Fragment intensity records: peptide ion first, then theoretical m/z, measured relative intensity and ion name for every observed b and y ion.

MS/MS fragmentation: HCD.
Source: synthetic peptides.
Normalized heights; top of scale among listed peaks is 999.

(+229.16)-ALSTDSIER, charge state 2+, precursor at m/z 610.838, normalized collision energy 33
175.1190[909] = y1
301.2073[370] = b1
304.1616[60] = y2
414.2914[200] = b2
501.3234[100] = b3
504.2776[999] = y4
619.3046[50] = y5
717.3980[989] = b5
720.3522[40] = y6
804.4301[500] = b6
807.3843[220] = y7
917.5141[250] = b7
920.4683[260] = y8
1046.5568[490] = b8

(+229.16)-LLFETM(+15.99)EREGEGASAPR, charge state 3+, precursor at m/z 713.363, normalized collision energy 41
175.1190[541] = y1
272.1717[458] = y2
343.2088[194] = y3
343.2543[999] = b1
430.2408[208] = y4
456.3383[930] = b2
501.2780[125] = y5
515.2573[361] = y10++
558.2994[694] = y6
579.7785[139] = y11++
603.4067[694] = b3
687.3420[125] = y7
732.4493[541] = b4
744.3635[569] = y8
819.4058[42] = b12++
833.4970[208] = b5
854.9243[28] = b13++
873.4061[375] = y9

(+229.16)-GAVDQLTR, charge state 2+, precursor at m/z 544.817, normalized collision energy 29
175.1190[207] = y1
276.1666[23] = y2
287.1917[23] = b1
358.2288[57] = b2
457.2972[57] = b3
517.3093[919] = y4
572.3242[999] = b4
632.3362[34] = y5
700.3827[195] = b5
731.4046[34] = y6
802.4418[23] = y7
813.4668[149] = b6
914.5145[126] = b7

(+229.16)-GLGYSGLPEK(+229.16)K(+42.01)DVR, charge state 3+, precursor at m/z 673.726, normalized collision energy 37
175.1190[150] = y1
274.1874[999] = y2
287.1917[60] = b1
389.2143[20] = y3
400.2757[50] = b2
457.2972[60] = b3
458.7925[30] = y5++
559.3198[10] = y4
571.8402[70] = y7++
620.3605[50] = b4
656.8929[10] = y9++
707.3926[30] = b5
730.9293[10] = b10++
764.4140[120] = b6
810.4514[30] = y12++
815.9821[10] = b11++
866.9934[10] = y13++
873.4955[280] = b12++
877.4981[70] = b7
923.0297[20] = b13++
1103.5934[10] = b9
1142.6731[40] = y7

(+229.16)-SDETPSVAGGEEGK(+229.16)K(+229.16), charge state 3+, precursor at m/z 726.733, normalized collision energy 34
317.2022[120] = b1
376.2757[241] = y1
395.7812[445] = y3++
432.2292[578] = b2
460.3025[373] = y4++
524.8238[60] = y5++
553.3345[169] = y6++
561.2718[373] = b3
581.8452[325] = y7++
617.3638[337] = y8++
662.3195[602] = b4
666.8980[60] = y9++
710.4140[84] = y10++
758.9404[999] = y11++
790.5551[156] = y3
809.4642[325] = y12++
846.4042[193] = b6
873.9855[313] = y13++
901.9623[144] = b14++
919.5977[84] = y4
931.4990[132] = y14++
945.4727[156] = b7
1016.5098[96] = b8
1162.6832[169] = y7
1233.7203[96] = y8

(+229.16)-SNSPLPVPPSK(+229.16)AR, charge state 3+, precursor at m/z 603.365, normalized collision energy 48
175.1190[160] = y1
246.1561[30] = y2
317.2022[140] = b1
394.2530[50] = y5++
431.2452[330] = b2
442.7794[180] = y6++
518.2772[999] = b3
615.3300[70] = b4
690.4460[20] = y4
728.4140[410] = b5
787.4988[100] = y5
884.5515[210] = y6
924.5352[20] = b7
983.6199[10] = y7
1080.6727[50] = y8

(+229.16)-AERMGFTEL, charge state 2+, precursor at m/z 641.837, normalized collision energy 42
132.1019[625] = y1
261.1445[125] = y2
301.2073[708] = b1
359.1994[83] = b4++
362.1922[125] = y3
387.7101[291] = b5++
430.2499[999] = b2
461.2443[291] = b6++
511.7682[583] = b7++
576.2895[916] = b8++
586.3510[83] = b3
774.4130[125] = b5
853.4236[458] = y7
921.4814[125] = b6
982.4662[208] = y8

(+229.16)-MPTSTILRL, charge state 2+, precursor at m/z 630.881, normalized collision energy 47
132.1019[30] = y1
288.2030[220] = y2
361.2107[999] = b1
401.2871[120] = y3
458.2635[40] = b2
514.3712[60] = y4
559.3112[130] = b3
615.4188[40] = y5
646.3431[320] = b4
702.4509[70] = y6
747.3909[460] = b5
803.4985[60] = y7
860.4749[90] = b6
900.5513[280] = y8